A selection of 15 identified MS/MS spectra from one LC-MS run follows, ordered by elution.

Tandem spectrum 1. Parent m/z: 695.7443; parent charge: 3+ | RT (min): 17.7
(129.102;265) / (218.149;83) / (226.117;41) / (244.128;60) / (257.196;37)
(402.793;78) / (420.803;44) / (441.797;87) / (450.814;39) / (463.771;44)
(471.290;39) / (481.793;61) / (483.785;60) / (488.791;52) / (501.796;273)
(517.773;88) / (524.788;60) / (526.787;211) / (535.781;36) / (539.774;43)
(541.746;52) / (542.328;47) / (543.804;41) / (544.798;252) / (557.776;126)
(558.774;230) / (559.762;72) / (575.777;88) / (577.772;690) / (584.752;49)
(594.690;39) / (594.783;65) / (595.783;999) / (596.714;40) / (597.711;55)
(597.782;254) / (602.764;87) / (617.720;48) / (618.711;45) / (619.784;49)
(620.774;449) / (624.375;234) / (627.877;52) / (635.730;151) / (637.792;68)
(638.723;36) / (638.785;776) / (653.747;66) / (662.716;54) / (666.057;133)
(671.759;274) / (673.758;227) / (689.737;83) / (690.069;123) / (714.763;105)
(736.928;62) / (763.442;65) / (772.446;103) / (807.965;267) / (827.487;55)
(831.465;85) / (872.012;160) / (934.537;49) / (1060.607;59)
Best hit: VDKKAAGAGKVTKSAQKAQKA
Certainty: very likely, 90%
Fragment annotation: 807.965 -> y17++, 624.375 -> y19+++, 872.012 -> y18++, 690.069 -> p-NH3+++, 772.446 -> y16++, 831.465 -> y8, 218.149 -> y2, 689.737 -> p-H2O+++, 763.442 -> y16-H2O++, 736.928 -> y15++, 1060.607 -> y10, 662.716 -> y20+++, 627.877 -> b13++, 934.537 -> b19++, 542.328 -> b5, 463.771 -> b10++, 471.290 -> b4

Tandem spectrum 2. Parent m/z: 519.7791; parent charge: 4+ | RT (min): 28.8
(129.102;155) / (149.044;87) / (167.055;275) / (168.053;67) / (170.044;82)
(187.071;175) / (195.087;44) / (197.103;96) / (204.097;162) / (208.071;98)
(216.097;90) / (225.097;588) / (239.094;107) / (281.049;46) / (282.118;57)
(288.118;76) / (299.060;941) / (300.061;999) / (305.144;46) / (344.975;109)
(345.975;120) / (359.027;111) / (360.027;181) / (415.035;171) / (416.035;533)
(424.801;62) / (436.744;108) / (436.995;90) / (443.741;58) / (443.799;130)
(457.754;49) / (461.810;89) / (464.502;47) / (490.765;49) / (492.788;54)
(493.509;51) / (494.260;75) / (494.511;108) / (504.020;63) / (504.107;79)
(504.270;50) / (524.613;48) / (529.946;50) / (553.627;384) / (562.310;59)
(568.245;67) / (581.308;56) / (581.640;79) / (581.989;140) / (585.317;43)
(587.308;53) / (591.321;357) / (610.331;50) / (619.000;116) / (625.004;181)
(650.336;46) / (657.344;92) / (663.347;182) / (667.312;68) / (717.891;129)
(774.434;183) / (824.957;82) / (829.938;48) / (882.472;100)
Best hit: SHGSAQVKGHGKKVADALTNA
Certainty: very likely, 90%
Fragment annotation: 225.097 -> b2, 553.627 -> b17+++, 591.321 -> b18+++, 625.004 -> b19+++, 187.071 -> y2-NH3, 204.097 -> y2, 197.103 -> a2, 216.097 -> GSA internal, 288.118 -> y3-NH3, 667.312 -> b7, 568.245 -> b6, 282.118 -> b3, 529.946 -> b16+++, 829.938 -> b17++, 305.144 -> y3

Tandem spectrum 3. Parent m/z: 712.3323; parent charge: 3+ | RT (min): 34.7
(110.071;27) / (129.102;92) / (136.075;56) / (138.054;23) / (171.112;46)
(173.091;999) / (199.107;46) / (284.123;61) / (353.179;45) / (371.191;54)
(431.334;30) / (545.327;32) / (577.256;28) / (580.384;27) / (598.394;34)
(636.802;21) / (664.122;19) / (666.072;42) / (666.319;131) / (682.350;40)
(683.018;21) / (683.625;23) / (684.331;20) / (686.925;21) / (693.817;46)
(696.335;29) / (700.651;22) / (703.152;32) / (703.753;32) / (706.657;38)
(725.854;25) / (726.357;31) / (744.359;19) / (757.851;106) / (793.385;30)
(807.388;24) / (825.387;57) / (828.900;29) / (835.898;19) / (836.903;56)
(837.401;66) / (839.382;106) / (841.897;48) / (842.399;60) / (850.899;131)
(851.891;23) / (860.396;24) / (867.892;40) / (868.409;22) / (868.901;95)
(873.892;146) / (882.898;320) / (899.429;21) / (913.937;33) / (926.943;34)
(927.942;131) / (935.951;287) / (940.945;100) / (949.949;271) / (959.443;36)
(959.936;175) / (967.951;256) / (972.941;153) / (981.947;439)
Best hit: VPERAESRAM[Oxidation]ENQYSPTPG
Certainty: very likely, 90%
Fragment annotation: 173.091 -> y2, 981.947 -> b17++, 882.898 -> b15++, 972.941 -> b17-H2O++, 873.892 -> b15-H2O++, 839.382 -> b14++, 757.851 -> b13++, 136.075 -> immonium Y, 371.191 -> y4, 171.112 -> PT-CO internal, 199.107 -> PT internal, 693.817 -> b12++, 353.179 -> y4-H2O, 682.350 -> b6, 706.657 -> p-NH3+++, 636.802 -> b11++

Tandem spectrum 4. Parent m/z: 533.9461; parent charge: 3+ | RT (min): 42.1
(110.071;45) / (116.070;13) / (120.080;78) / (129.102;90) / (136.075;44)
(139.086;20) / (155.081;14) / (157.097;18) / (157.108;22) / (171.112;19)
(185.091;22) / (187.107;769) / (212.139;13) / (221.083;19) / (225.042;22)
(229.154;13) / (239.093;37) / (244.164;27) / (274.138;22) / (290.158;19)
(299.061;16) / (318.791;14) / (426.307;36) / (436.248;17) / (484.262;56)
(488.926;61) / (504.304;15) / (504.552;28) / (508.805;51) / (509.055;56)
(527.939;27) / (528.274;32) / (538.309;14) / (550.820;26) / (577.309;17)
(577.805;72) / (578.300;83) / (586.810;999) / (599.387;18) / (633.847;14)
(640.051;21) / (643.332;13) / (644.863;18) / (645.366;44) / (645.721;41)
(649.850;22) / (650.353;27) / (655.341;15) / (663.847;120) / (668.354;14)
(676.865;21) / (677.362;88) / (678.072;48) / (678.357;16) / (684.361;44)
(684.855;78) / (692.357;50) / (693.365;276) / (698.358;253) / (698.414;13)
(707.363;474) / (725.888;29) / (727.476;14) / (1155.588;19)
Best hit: RPGQYIRSVDPGSPA
Certainty: very likely, 90%
Fragment annotation: 586.810 -> b10++, 187.107 -> y2, 707.363 -> b13++, 698.358 -> b6-NH3, 663.847 -> b12++, 578.300 -> b10-NH3++, 577.805 -> b10-H2O++, 136.075 -> immonium Y, 528.274 -> p-NH3+++, 527.939 -> p-H2O+++, 185.091 -> SP internal, 274.138 -> y3, 1155.588 -> b10-NH3, 157.097 -> SP-CO internal, 436.248 -> b7++, 155.081 -> PG internal

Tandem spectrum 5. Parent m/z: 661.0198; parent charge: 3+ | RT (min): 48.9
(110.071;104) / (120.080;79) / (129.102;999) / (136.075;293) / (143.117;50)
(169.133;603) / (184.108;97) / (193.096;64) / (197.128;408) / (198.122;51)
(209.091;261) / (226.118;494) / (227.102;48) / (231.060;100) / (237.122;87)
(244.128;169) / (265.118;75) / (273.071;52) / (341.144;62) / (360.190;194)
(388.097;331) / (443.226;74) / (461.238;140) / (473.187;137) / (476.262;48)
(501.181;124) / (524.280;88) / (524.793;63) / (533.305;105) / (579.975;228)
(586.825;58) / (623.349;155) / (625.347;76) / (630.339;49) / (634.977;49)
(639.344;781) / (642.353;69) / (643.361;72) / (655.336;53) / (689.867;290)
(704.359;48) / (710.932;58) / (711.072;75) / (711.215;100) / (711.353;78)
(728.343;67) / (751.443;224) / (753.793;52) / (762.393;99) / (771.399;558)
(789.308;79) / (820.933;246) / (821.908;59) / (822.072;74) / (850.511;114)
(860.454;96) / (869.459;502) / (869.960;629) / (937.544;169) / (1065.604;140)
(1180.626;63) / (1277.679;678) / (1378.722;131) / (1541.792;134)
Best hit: DKPVYTPDQSVKVRVYS
Certainty: near certain, 99%
Fragment annotation: 639.344 -> y11++, 1277.679 -> y11, 869.960 -> y15++ 13C, 169.133 -> PV-CO internal, 771.399 -> y13++, 869.459 -> y15++, 226.118 -> b2-H2O, 197.128 -> PV internal, 136.075 -> immonium Y, 689.867 -> y12++, 820.933 -> y14++, 579.975 -> y15+++, 751.443 -> y6, 360.190 -> PVY internal, 244.128 -> b2, 937.544 -> y8, 623.349 -> y5, 461.238 -> PVYT internal, 1065.604 -> y9, 1541.792 -> y13, 1378.722 -> y12, 850.511 -> y7, 533.305 -> y9++, 762.393 -> y13-H2O++, 860.454 -> y15-H2O++, 524.280 -> y4, 237.122 -> YT-CO internal, 265.118 -> YT internal, 1180.626 -> y10, 524.793 -> y9-NH3++, 341.144 -> PDQ internal, 655.336 -> p-NH3+++, 630.339 -> y11-H2O++, 704.359 -> b6, 227.102 -> b2-NH3

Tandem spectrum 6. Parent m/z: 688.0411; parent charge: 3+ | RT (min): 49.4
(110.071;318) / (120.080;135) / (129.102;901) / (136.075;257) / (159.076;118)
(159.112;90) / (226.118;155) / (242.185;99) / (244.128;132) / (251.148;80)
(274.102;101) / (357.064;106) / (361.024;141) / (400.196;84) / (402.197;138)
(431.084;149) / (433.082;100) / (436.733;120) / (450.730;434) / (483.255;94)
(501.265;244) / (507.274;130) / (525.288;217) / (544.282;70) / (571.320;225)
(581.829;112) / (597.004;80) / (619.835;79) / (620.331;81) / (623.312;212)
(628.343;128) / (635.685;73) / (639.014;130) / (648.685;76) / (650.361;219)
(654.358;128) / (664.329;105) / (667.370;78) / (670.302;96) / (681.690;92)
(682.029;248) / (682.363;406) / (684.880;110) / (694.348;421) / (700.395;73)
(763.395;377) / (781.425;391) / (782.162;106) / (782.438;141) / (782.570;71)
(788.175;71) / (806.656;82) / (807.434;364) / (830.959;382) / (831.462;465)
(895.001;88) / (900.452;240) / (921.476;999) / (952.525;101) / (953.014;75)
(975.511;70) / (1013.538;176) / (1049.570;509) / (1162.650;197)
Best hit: TGDKVYVHLKNLASRPYT
Certainty: near certain, 99%
Fragment annotation: 921.476 -> y8, 1049.570 -> y9, 831.462 -> y14++ 13C, 450.730 -> b8++, 694.348 -> y6, 682.363 -> p-NH3+++, 781.425 -> y13++, 830.959 -> y14++, 763.395 -> b7, 807.434 -> y7, 110.071 -> immonium H, 136.075 -> immonium Y, 682.029 -> p-H2O+++, 501.265 -> b5, 900.452 -> b8, 571.320 -> b10++, 650.361 -> y11++, 525.288 -> y9++, 623.312 -> y5, 1162.650 -> y10, 1013.538 -> b9, 402.197 -> b4, 244.128 -> DK internal, 507.274 -> b9++, 628.343 -> b11++, 654.358 -> y17+++, 159.076 -> b2, 581.829 -> y10++, 684.880 -> b12++, 664.329 -> b6, 274.102 -> b3, 952.525 -> y16++, 242.185 -> LK internal, 483.255 -> b5-H2O, 895.001 -> y15++, 400.196 -> YVH internal, 597.004 -> y15+++, 251.148 -> HL internal

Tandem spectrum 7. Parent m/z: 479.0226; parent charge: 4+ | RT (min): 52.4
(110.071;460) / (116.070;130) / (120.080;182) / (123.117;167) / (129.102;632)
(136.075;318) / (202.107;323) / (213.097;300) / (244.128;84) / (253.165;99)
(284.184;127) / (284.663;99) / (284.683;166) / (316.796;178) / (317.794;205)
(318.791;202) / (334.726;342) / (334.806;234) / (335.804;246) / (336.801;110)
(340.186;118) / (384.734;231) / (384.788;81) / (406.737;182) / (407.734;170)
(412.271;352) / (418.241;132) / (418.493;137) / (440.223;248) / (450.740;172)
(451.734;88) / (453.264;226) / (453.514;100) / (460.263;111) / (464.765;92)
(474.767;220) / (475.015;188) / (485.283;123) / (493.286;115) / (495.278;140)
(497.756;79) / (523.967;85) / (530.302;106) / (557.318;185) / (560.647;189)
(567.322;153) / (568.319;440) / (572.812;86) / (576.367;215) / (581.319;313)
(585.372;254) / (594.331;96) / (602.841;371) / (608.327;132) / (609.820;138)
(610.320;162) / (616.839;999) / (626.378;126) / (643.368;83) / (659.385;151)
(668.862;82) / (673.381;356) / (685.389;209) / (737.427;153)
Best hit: KDLRREISYAIKNIHG
Certainty: very likely, 90%
Fragment annotation: 616.839 -> b10++, 110.071 -> immonium H, 568.319 -> y5, 673.381 -> b11++, 136.075 -> immonium Y, 581.319 -> b9++, 213.097 -> y2, 440.223 -> y4, 474.767 -> p-NH3++++, 475.015 -> p-NH3++++ 13C, 557.318 -> y14+++, 737.427 -> b12++, 418.493 -> y14++++ 13C, 608.327 -> b10-NH3++, 418.241 -> y14++++, 340.186 -> b3-NH3, 493.286 -> KNIH internal, 284.663 -> y5++, 572.812 -> b9-NH3++, 244.128 -> b2

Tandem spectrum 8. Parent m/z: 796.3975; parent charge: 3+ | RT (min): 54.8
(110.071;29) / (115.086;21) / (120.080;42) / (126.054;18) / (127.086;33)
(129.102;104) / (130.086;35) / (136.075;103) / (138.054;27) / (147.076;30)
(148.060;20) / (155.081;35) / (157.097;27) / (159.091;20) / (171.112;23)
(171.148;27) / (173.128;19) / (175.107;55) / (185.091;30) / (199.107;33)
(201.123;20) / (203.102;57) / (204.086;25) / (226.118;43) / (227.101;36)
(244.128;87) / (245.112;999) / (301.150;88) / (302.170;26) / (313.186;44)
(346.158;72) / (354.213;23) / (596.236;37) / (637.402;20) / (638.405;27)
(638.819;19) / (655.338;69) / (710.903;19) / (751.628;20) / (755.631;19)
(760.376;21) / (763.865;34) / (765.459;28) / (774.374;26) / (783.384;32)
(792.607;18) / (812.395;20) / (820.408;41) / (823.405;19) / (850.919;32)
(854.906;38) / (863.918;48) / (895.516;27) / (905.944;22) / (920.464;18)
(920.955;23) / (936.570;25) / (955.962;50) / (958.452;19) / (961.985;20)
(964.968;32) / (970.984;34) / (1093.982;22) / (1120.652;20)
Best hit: TTPSKQSNNKYAASSYLSLTPE
Certainty: very likely, 90%
Fragment annotation: 245.112 -> y2, 136.075 -> immonium Y, 346.158 -> y3, 203.102 -> b2, 175.107 -> a2, 955.962 -> b18-H2O++, 863.918 -> y16-H2O++, 313.186 -> PSK internal, 227.101 -> y2-H2O, 763.865 -> y14-NH3++, 199.107 -> TP internal, 783.384 -> b15++, 964.968 -> b18++, 185.091 -> b2-H2O, 774.374 -> b15-H2O++, 302.170 -> SLT internal, 171.112 -> TP-CO internal, 148.060 -> y1, 201.123 -> LS internal, 173.128 -> LS-CO internal, 958.452 -> b9

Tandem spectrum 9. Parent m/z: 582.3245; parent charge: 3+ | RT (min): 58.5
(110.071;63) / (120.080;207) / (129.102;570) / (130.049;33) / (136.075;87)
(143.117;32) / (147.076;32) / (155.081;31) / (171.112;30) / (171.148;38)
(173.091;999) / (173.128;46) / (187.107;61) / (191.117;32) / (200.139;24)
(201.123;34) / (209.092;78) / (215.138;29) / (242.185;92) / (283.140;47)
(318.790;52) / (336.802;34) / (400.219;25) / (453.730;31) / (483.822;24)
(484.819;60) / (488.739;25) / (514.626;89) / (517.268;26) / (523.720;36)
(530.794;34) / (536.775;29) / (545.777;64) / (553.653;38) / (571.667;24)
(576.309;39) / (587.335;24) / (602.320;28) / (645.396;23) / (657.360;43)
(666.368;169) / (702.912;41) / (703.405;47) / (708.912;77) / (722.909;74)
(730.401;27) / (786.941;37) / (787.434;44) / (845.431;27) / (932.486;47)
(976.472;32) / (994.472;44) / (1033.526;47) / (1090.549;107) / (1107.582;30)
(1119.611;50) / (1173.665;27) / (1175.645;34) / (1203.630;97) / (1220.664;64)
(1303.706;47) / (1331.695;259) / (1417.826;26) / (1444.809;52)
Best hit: IKPDVRSYTITGLQPG
Certainty: very likely, 90%
Fragment annotation: 173.091 -> y2, 666.368 -> b12++, 242.185 -> b2, 136.075 -> immonium Y, 722.909 -> b13++, 1444.809 -> b13, 283.140 -> y3-H2O, 657.360 -> b12-H2O++, 786.941 -> b14++, 530.794 -> b9++, 155.081 -> y2-H2O, 1173.665 -> b10, 400.219 -> TGLQ internal, 587.335 -> b10++

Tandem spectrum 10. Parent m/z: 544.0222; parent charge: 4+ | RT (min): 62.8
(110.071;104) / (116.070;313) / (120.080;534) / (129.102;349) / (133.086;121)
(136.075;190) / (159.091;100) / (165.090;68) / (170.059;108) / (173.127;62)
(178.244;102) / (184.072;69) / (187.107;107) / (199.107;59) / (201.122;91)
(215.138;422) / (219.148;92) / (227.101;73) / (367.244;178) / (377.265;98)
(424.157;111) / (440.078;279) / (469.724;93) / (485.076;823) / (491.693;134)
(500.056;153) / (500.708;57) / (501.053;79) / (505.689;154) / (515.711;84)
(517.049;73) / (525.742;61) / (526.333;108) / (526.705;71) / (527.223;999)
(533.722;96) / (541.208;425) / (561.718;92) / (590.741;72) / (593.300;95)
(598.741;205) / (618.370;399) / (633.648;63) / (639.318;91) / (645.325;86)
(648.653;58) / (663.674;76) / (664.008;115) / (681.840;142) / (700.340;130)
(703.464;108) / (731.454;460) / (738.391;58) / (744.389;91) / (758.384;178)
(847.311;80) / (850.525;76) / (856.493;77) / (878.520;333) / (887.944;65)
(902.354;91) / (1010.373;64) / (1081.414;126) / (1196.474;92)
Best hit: RPIPPGLFVPECDAHGHYAP
Certainty: very likely, 90%
Fragment annotation: 120.080 -> immonium F, 731.454 -> b7, 541.208 -> y10-H2O++, 618.370 -> b6, 878.520 -> b8, 116.070 -> y1, 598.741 -> y11++, 136.075 -> immonium Y, 367.244 -> b3, 1081.414 -> y10-H2O, 187.107 -> y2, 110.071 -> immonium H, 1196.474 -> y11, 850.525 -> a8

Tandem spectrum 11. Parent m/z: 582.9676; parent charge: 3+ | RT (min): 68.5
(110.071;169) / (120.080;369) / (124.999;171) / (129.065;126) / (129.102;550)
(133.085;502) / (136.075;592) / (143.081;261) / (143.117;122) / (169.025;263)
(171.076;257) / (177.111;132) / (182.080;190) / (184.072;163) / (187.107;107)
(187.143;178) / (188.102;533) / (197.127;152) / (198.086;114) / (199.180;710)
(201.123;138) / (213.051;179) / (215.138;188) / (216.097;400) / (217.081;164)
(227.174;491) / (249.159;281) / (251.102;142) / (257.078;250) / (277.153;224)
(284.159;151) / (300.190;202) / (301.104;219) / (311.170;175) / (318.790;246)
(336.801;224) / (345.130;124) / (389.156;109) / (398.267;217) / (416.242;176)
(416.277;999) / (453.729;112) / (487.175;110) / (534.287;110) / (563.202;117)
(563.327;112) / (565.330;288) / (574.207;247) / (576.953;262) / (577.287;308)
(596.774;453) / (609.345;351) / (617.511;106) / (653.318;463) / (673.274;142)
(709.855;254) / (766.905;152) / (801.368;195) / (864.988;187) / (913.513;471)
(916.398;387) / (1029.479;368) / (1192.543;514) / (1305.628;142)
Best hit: NTLIIYLDKVSHSED
Certainty: near certain, 99%
Fragment annotation: 136.075 -> immonium Y, 188.102 -> a2, 1192.543 -> y10, 653.318 -> y11++, 596.774 -> y10++, 216.097 -> b2, 916.398 -> y8, 1029.479 -> y9, 577.287 -> p-NH3+++, 709.855 -> y12++, 574.207 -> y5, 801.368 -> y7, 311.170 -> b3-H2O, 110.071 -> immonium H, 1305.628 -> y11, 673.274 -> y6, 198.086 -> b2-H2O, 487.175 -> y4

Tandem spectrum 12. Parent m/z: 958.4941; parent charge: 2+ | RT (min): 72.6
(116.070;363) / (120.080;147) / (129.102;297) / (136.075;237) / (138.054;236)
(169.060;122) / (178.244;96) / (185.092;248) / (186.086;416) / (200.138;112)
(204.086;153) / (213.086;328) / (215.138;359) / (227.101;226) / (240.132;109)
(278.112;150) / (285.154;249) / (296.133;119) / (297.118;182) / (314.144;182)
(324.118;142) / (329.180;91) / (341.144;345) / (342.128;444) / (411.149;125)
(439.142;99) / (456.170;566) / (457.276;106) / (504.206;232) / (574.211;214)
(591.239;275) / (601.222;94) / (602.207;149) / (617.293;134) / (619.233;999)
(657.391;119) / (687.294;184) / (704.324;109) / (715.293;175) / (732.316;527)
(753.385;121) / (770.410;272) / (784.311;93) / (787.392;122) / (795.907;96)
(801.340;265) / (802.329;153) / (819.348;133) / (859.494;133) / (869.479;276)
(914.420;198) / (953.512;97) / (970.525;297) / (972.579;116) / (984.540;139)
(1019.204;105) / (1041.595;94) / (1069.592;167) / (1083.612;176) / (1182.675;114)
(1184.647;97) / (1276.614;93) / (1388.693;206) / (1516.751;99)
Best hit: DPENYLSIKTNIQGQVP
Certainty: near certain, 99%
Fragment annotation: 619.233 -> b5, 456.170 -> b4, 732.316 -> b6, 342.128 -> b3, 186.086 -> QG internal, 116.070 -> y1, 215.138 -> y2, 341.144 -> PEN internal, 213.086 -> b2, 591.239 -> a5, 801.340 -> b7-H2O, 285.154 -> GQV internal, 185.092 -> a2, 136.075 -> immonium Y, 504.206 -> PENY internal, 227.101 -> PE internal, 1388.693 -> b12, 914.420 -> b8-H2O, 314.144 -> QGQ internal, 715.293 -> b6-NH3, 278.112 -> NY internal, 602.207 -> b5-NH3, 324.118 -> b3-H2O, 984.540 -> y9, 617.293 -> PENYL internal, 819.348 -> b7, 787.392 -> b14++, 704.324 -> a6, 457.276 -> IKTN internal, 439.142 -> b4-NH3, 1516.751 -> b13, 1184.647 -> y11, 601.222 -> b5-H2O, 329.180 -> TNI internal

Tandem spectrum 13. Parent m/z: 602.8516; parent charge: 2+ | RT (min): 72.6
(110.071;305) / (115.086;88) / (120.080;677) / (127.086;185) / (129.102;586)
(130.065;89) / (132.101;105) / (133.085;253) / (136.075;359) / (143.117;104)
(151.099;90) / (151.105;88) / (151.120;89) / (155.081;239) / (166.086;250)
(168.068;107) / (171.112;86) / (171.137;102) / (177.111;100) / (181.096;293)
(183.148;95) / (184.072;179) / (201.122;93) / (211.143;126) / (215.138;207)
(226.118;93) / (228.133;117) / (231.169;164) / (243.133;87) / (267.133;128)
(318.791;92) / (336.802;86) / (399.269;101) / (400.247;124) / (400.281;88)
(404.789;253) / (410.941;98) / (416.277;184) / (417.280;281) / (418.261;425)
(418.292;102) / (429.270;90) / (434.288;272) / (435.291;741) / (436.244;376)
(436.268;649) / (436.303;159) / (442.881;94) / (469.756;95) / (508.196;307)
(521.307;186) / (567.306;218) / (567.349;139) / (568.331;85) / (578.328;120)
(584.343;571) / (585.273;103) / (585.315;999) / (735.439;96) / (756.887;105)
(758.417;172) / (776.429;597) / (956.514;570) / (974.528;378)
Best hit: APVGPVGPTPTVL
Certainty: very likely, 90%
Fragment annotation: 776.429 -> b9, 956.514 -> b11-H2O, 974.528 -> b11, 521.307 -> b6, 758.417 -> b9-H2O, 231.169 -> y2, 578.328 -> b7, 132.101 -> y1, 429.270 -> y4

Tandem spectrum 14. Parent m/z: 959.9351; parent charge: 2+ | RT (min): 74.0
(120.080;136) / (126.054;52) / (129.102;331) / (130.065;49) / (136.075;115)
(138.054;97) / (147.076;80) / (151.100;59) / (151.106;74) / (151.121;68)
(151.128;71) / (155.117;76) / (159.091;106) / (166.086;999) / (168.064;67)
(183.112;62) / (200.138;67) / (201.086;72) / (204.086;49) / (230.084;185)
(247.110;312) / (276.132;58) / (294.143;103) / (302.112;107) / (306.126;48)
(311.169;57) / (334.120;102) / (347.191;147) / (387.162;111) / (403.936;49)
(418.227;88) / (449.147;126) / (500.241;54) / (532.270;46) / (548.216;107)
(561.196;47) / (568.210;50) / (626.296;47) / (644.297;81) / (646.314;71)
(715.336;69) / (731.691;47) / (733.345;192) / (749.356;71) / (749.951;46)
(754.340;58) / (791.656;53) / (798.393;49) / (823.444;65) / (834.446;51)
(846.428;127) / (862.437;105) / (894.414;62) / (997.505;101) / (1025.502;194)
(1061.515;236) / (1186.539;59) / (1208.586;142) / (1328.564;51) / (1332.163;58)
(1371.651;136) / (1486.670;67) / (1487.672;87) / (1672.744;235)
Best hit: VM[Oxidation]WDYFSQLSNNAKEA
Certainty: near certain, 99%
Fragment annotation: 247.110 -> b2, 1061.515 -> y10, 1672.744 -> y14, 733.345 -> y7, 347.191 -> y3, 1208.586 -> y11, 1371.651 -> y12, 120.080 -> immonium F, 846.428 -> y8, 449.147 -> M[Oxidation]WD internal, 136.075 -> immonium Y, 387.162 -> SNNA internal, 548.216 -> b4, 159.091 -> immonium W, 418.227 -> y4, 1487.672 -> y13 13C, 201.086 -> y2-H2O, 646.314 -> y6, 715.336 -> y7-H2O, 1486.670 -> y13, 183.112 -> b2-CH4SO, 532.270 -> y5

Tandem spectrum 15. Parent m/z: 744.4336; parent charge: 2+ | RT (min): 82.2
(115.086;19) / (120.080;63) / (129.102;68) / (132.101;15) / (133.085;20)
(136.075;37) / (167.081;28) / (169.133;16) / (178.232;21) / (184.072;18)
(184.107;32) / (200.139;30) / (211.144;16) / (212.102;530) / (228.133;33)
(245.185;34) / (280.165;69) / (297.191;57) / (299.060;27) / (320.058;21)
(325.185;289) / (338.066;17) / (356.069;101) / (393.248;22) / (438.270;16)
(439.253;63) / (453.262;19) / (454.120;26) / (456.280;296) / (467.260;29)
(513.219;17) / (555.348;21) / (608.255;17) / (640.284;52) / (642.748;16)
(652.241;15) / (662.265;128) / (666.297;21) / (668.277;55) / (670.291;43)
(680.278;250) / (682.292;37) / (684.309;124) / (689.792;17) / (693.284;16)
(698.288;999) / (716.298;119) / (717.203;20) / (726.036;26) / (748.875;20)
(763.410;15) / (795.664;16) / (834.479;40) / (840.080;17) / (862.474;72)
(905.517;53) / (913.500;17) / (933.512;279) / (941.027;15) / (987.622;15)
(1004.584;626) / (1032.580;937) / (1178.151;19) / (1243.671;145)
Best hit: LSTRFGTVAVPNIL
Certainty: very likely, 90%
Fragment annotation: 1032.580 -> b10, 1004.584 -> a10, 456.280 -> y4, 325.185 -> PNI internal, 933.512 -> b9, 1243.671 -> b12, 862.474 -> b8, 120.080 -> immonium F, 439.253 -> y4-NH3, 905.517 -> a9, 834.479 -> a8, 245.185 -> y2, 467.260 -> b9++, 555.348 -> y5, 438.270 -> y4-H2O, 763.410 -> b7, 132.101 -> y1

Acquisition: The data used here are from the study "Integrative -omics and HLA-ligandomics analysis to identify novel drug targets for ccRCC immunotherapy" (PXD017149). Organism: Homo sapiens. The sample: material: tumor tissue; clinical group: clear cell renal cell carcinoma; extract: HLA class II peptides (Tü39 and L243 immunoprecipitation). The workflow contained no protease digestion step. Instrument: LTQ Orbitrap (fragmentation by HCD).